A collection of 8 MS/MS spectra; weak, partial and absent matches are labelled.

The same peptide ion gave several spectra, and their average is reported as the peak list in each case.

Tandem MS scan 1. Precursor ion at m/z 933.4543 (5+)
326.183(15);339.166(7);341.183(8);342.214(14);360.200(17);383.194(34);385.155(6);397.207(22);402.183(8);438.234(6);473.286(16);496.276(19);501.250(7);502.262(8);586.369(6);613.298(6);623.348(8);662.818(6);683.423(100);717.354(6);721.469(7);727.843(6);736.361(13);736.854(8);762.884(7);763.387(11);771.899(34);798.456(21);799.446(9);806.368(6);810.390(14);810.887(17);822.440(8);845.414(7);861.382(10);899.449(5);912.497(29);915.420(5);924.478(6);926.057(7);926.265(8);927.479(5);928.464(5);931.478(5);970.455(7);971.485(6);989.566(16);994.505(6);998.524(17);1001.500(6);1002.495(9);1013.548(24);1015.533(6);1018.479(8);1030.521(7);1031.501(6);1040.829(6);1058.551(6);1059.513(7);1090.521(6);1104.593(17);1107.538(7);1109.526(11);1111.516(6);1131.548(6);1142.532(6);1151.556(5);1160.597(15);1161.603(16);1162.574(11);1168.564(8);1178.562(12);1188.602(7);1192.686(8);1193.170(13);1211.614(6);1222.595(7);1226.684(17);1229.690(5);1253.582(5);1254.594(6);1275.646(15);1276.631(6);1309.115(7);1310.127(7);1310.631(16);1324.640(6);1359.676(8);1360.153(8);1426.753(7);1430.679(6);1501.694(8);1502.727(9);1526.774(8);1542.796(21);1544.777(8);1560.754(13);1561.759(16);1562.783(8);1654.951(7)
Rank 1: VGNMVLNRNPDN[Deamidated]FFAEN[Deamidated]EQAAFHPGHIVPGLDFTNDPLLQGR
Confidence: 0.50
Also possible: VGNMVLN[Deamidated]RNPDNFFAEN[Deamidated]EQAAFHPGHIVPGLDFTNDPLLQGR (prob. 0.20); VGNMVLNRN[Deamidated]PDNFFAEN[Deamidated]EQAAFHPGHIVPGLDFTNDPLLQGR (prob. 0.15); anything else (prob. 0.15)
The site of the modification is ambiguous.
What each peak is, taking the likeliest candidate: y_6++ = 342.214 | y_3 = 360.200 | internal-PGLD = 383.194 | b_4-NH3 = 385.155 | b_4 = 402.183 | y_4 = 473.286 | b_5 = 501.250 | y_5 = 586.369 | y_6 = 683.423 | b_13-H2O++ = 727.843 | b_13++ = 736.854 | y_14-H2O++ = 762.884 | y_14-NH3++ = 763.387 | y_14++ = 771.899 | y_7 = 798.456 | y_7 isotope = 799.446 | b_14++ = 810.390 | b_14++ isotope = 810.887 | y_8 = 912.497 | b_26+++ = 970.455 | b_9 = 998.524 | y_9 = 1013.548 | y_10 = 1160.597 | y_10 isotope = 1161.603 | b_32+++ = 1168.564 | y_33+++ = 1222.595 | y_11 = 1275.646 | y_11 isotope = 1276.631 | b_27-H2O++ = 1502.727 | y_14 = 1542.796

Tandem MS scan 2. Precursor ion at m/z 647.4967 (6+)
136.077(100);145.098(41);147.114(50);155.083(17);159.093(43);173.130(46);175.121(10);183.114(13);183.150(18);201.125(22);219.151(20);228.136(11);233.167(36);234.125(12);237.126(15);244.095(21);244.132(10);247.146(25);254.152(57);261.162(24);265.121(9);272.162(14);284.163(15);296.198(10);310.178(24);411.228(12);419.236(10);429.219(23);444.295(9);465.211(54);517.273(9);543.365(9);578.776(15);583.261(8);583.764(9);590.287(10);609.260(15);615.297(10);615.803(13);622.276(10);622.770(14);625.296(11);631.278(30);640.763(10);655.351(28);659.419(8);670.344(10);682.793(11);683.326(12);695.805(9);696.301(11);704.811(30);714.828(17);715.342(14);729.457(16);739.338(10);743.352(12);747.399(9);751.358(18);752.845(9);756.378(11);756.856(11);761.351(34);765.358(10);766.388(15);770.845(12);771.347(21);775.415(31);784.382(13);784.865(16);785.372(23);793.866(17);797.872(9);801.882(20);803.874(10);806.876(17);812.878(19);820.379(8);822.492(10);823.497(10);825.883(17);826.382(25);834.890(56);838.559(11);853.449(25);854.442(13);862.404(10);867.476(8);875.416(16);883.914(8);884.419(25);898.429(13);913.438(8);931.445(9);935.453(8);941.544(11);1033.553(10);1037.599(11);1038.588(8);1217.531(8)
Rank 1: VTIPGSDNEYYKVTLDTATYVPIDDDHKWVVLGR
Confidence: 0.90
Modified residues: none
Cleavages seen: 10 of 33
Protein match: Outer membrane protein assembly factor BamA (bamA, P0A940)
What each peak is: imm. Y = 136.077 | imm. W = 159.093 | a_2 = 173.130 | y_1 = 175.121 | b_2-H2O = 183.114 | b_2 = 201.125 | b_3-H2O = 296.198 | y_4 = 444.295 | y_13+++ = 517.273 | y_5 = 543.365 | b_7 = 670.344 | y_6 = 729.457 | b_8-H2O = 766.388 | y_13++ = 775.415 | b_8 = 784.382 | b_16++ = 898.429 | b_9 = 913.438

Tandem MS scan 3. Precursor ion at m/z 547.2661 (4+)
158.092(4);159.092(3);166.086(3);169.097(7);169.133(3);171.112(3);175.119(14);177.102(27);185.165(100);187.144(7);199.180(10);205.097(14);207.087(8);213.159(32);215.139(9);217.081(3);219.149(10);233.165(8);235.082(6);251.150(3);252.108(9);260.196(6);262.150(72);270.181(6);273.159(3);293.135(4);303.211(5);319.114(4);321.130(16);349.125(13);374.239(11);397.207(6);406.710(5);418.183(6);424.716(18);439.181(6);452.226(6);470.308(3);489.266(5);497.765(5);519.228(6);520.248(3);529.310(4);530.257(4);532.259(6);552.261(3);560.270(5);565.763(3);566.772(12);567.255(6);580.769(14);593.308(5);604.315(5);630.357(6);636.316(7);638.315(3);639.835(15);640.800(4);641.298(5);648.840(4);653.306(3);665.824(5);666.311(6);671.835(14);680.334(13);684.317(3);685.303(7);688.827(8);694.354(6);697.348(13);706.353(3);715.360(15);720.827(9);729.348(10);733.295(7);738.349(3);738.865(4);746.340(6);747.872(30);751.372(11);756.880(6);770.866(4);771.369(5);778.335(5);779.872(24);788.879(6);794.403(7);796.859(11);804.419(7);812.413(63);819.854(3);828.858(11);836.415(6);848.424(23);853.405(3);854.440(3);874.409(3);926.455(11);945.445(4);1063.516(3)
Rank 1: VLGFITDAGGRTSH[Phospho]TSIM[Oxidation]AR
Confidence: 0.99
Modified residues: phosphorylation on H14 and oxidation on M18
Cleavages seen: 9 of 19
Protein match: Phosphoenolpyruvate-protein phosphotransferase (ptsI, P08839)
What each peak is: y_1-NH3 = 158.092 | y_1 = 175.119 | a_2 = 185.165 | b_2 = 213.159 | b_3 = 270.181 | y_14+++ = 519.228 | y_5-CH4SO = 529.310 | y_5 = 593.308 | y_6-CH4SO = 630.357 | y_12-CH4SO++ = 653.306 | y_12++ = 685.303 | y_13-CH4SO++ = 688.827 | y_6 = 694.354 | y_13++ = 720.827 | precursor+++ = 729.348 | y_14-CH4SO++ = 746.340 | y_14++ = 778.335 | y_15-CH4SO++ = 796.859 | y_15-H2O++ = 819.854 | y_15++ = 828.858

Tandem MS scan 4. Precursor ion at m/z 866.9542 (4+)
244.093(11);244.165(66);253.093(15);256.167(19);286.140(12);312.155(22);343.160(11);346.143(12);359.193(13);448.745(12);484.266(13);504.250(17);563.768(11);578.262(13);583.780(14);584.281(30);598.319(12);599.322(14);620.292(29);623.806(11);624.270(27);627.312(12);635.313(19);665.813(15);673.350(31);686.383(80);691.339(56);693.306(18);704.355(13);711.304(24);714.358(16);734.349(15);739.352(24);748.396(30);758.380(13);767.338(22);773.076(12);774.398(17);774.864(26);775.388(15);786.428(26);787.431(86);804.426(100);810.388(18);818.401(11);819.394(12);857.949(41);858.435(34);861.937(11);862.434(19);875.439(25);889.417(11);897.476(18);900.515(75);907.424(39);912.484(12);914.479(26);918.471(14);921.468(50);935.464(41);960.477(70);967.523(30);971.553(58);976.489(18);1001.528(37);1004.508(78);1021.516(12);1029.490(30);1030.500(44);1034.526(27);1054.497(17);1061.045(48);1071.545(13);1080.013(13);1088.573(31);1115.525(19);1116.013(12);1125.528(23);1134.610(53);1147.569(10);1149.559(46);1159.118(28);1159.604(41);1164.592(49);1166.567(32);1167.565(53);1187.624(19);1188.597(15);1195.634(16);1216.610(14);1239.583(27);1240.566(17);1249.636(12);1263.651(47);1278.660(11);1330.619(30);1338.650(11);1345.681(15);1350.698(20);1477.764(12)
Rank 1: VLFN[Deamidated]FN[Deamidated]KATLKPEGQAALDQLYSQLSNLDPK
Confidence: 0.90
Modified residues: deamidation on N4 and deamidation on N6
Cleavages seen: 10 of 30
Protein match: Outer membrane protein A (ompA, P0A910)
What each peak is: y_2 = 244.165 | y_3 = 359.193 | y_8-H2O++ = 448.745 | y_6 = 673.350 | y_7 = 786.428 | precursor-H2O++++ = 862.434 | y_8-NH3 = 897.476 | y_8 = 914.479 | b_8-H2O = 918.471 | b_26+++ = 960.477 | y_9 = 1001.528 | b_19-H2O++ = 1021.516 | b_19++ = 1030.500 | y_10-NH3 = 1147.569 | y_21-NH3++ = 1149.559 | y_10 = 1164.592 | b_11 = 1278.660

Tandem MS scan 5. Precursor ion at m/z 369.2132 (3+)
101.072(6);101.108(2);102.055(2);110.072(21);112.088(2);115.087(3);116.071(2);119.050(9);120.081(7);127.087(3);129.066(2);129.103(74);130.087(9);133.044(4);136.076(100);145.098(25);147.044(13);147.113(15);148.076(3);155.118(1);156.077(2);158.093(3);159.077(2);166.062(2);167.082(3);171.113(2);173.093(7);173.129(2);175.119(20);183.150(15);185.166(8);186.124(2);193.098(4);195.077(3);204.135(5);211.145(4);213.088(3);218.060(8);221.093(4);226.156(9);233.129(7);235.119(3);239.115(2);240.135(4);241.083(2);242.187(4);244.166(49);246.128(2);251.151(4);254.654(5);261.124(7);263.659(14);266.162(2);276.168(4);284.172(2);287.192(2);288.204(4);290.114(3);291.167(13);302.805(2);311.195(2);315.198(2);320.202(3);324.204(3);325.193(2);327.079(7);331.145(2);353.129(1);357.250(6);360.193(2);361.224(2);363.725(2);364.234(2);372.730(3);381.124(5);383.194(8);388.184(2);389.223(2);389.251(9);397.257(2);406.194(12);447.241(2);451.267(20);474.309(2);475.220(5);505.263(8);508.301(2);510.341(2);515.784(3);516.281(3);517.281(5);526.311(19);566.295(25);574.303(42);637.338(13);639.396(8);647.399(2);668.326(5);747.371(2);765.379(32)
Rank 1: VLKPYVDSGK
Confidence: 0.99
Modified residues: none
Cleavages seen: 8 of 9
Protein match: D-xylose-binding periplasmic protein (xylF, P37387)
What each peak is: imm. K = 101.108 | y_1-H2O = 129.103 | y_1-NH3 = 130.087 | imm. Y = 136.076 | y_1 = 147.113 | a_2 = 185.166 | y_2-H2O = 186.124 | y_2 = 204.135 | b_4-NH3++ = 211.145 | y_3 = 291.167 | internal-PYV = 360.193 | y_7++ = 383.194 | y_4-H2O = 388.184 | internal-KPY = 389.223 | y_4 = 406.194 | y_8++ = 447.241 | internal-PYVD = 475.220 | y_5 = 505.263 | y_6 = 668.326 | y_7-H2O = 747.371 | y_7 = 765.379

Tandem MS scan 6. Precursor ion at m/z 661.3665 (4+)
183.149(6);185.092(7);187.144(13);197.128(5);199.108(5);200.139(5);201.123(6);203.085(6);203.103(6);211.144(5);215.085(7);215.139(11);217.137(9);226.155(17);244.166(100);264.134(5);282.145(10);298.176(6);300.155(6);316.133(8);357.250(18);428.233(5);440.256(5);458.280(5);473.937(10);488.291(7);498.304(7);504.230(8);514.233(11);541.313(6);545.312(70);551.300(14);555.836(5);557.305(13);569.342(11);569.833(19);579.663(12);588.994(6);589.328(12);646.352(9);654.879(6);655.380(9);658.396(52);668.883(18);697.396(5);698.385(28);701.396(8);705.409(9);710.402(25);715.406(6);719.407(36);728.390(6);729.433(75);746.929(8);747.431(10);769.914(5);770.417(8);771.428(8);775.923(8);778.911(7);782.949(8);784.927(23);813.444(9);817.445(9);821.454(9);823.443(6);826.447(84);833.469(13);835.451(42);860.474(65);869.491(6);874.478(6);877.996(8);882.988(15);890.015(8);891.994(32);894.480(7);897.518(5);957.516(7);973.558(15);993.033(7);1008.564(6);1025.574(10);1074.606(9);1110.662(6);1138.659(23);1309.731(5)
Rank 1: VRELAEKAQLPTTMTLMALGMLPK
Confidence: 0.99
Modified residues: none
Cleavages seen: 17 of 23
Protein match: Acetolactate synthase isozyme 1 large subunit (ilvB, P08142)
What each peak is: internal-LP-CO = 183.149 | internal-TT-H2O = 185.092 | internal-TL-CO = 187.144 | internal-TL-H2O = 197.128 | internal-PT = 199.108 | internal-KA = 200.139 | internal-MA = 203.085 | internal-TT = 203.103 | internal-LP = 211.144 | internal-TL = 215.139 | y_2-H2O = 226.155 | y_2 = 244.166 | internal-PTT-H2O = 282.145 | internal-PTT = 300.155 | y_3 = 357.250 | b_8-H2O++ = 440.256 | y_4 = 488.291 | b_4 = 498.304 | y_5 = 545.312 | b_15+++ = 557.305 | b_5 = 569.342 | b_10++ = 569.833 | y_6 = 658.396 | b_12++ = 668.883 | b_6 = 698.385 | b_13-H2O++ = 710.402 | b_13++ = 719.407 | y_7 = 729.433 | b_14-H2O++ = 775.923 | b_14++ = 784.927 | b_15++ = 835.451 | y_8 = 860.474 | b_16-H2O++ = 882.988 | b_16++ = 891.994 | b_8 = 897.518 | b_17++ = 957.516 | y_9 = 973.558 | b_18++ = 993.033 | b_9 = 1025.574 | y_10 = 1074.606 | a_10 = 1110.662 | b_10 = 1138.659

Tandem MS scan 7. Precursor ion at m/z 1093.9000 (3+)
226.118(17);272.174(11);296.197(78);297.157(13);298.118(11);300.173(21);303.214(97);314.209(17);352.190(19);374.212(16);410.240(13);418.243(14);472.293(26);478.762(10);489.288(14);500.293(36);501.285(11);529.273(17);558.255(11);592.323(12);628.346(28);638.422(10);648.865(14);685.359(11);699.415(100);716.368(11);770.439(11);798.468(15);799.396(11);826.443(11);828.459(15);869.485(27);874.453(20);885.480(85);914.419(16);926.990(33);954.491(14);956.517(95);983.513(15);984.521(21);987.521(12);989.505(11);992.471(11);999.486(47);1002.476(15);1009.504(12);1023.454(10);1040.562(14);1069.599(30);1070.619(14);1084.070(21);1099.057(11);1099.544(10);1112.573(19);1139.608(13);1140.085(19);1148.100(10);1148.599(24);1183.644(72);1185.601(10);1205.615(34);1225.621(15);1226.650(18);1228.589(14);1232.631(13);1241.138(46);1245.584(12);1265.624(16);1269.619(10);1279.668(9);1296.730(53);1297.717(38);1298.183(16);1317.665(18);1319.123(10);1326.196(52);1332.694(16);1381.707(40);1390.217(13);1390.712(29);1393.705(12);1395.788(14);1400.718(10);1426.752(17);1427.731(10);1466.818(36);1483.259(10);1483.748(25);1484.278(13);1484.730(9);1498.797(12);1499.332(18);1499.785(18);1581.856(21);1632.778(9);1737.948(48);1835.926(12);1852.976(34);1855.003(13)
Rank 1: VTLWQGLADQSN[Deamidated]LN[Deamidated]GVDAVINLAGEPIADKR
Confidence: 0.90
Modified residues: deamidation on N12 and deamidation on N14
Cleavages seen: 22 of 30
Protein match: Epimerase family protein YfcH (yfcH, P77775)
What each peak is: internal-LW-CO = 272.174 | b_3-H2O = 296.197 | internal-LW = 300.173 | y_2 = 303.214 | b_3 = 314.209 | y_3 = 418.243 | a_4 = 472.293 | y_9++ = 478.762 | y_4 = 489.288 | b_4 = 500.293 | internal-TLWQ = 529.273 | y_11++ = 592.323 | b_5 = 628.346 | y_12++ = 648.865 | b_6 = 685.359 | y_6 = 699.415 | y_7 = 828.459 | b_8 = 869.485 | y_8 = 885.480 | y_18++ = 926.990 | y_9 = 956.517 | b_9 = 984.521 | y_28+++ = 989.505 | y_10 = 1069.599 | y_10 isotope = 1070.619 | b_10 = 1112.573 | y_22-H2O++ = 1139.608 | y_22-NH3++ = 1140.085 | y_22++ = 1148.599 | y_11 = 1183.644 | y_24-H2O++ = 1232.631 | y_12 = 1296.730 | y_12 isotope = 1297.717 | y_25++ = 1298.183 | y_26-H2O++ = 1317.665 | y_27-H2O++ = 1381.707 | y_27++ = 1390.712 | y_13 = 1395.788 | b_13 = 1427.731 | y_14 = 1466.818 | y_28++ = 1483.748 | y_15 = 1581.856 | y_17 = 1737.948 | y_18-NH3 = 1835.926 | y_18 = 1852.976

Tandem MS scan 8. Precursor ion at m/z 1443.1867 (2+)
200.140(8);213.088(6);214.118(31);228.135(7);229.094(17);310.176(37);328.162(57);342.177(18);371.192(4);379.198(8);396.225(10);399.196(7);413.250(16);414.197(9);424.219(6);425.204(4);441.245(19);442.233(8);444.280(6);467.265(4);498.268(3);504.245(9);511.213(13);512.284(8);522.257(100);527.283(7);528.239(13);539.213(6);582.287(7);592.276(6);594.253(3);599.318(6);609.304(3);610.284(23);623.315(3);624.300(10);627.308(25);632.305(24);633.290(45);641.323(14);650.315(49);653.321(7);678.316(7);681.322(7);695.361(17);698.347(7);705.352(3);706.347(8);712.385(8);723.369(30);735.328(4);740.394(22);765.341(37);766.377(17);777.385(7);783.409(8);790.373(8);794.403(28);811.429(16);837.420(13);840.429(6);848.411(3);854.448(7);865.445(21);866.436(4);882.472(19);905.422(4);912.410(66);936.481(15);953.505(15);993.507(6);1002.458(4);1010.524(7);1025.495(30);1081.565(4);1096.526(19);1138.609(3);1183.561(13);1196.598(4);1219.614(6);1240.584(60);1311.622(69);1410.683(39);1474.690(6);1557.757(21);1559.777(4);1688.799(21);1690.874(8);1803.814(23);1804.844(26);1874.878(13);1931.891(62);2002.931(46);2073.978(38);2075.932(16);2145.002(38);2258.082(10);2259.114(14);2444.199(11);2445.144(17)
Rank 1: VNN[Deamidated]IGEIAAAGADMFVAGSAIFDQPDYK
Confidence: 0.90
Also possible: VN[Deamidated]NIGEIAAAGADMFVAGSAIFDQPDYK (prob. 0.05)
The site of the modification is ambiguous.
Modified residues: deamidation on N3
Cleavages seen: 23 of 27
Protein match: Ribulose-phosphate 3-epimerase (rpe, P0AG07)
What each peak is, taking the likeliest candidate: internal-PD = 213.088 | b_2 = 214.118 | internal-VAG = 228.135 | y_2 = 310.176 | internal-GEIA = 371.192 | b_4-H2O = 424.219 | y_3 = 425.204 | b_4 = 442.233 | y_4-H2O = 504.245 | y_4 = 522.257 | b_6-H2O = 610.284 | y_5-H2O = 632.305 | y_5-NH3 = 633.290 | y_5 = 650.315 | b_7-H2O = 723.369 | y_6 = 765.341 | b_8-H2O = 794.403 | b_9-H2O = 865.445 | b_9-NH3 = 866.436 | y_7 = 912.410 | b_10-H2O = 936.481 | b_11-H2O = 993.507 | y_8 = 1025.495 | y_9 = 1096.526 | y_10 = 1183.561 | y_11 = 1240.584 | y_12 = 1311.622 | y_13 = 1410.683 | y_14 = 1557.757 | y_15 = 1688.799 | y_16 = 1803.814 | y_16 isotope = 1804.844 | y_17 = 1874.878 | y_18 = 1931.891 | y_19 = 2002.931 | y_20 = 2073.978 | y_21 = 2145.002 | y_22 = 2258.082 | y_22 isotope = 2259.114

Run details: This sample is of Escherichia coli origin. The fragments were produced by HCD.